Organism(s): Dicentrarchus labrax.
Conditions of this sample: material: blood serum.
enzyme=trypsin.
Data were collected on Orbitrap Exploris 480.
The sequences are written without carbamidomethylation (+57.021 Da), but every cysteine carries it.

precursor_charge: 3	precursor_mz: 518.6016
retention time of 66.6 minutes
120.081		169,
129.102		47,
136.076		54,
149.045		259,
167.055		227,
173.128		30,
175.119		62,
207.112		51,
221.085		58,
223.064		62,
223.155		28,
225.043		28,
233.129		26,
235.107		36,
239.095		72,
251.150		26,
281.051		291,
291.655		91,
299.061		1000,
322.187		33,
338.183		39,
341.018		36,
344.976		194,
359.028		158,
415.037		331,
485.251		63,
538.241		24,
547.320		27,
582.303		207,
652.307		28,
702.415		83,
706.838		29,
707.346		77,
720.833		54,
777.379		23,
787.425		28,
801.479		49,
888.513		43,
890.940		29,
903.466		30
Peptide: [Delta:H(2)C(2)]-TWSHLPVCTSALR
Confidence: 40%
Measured neutral mass: 1552.783 Da
Fragment ions: y1 at 175.119 | y5 at 547.320 | y6 at 707.346 | y8 at 903.466 | b4 at 538.241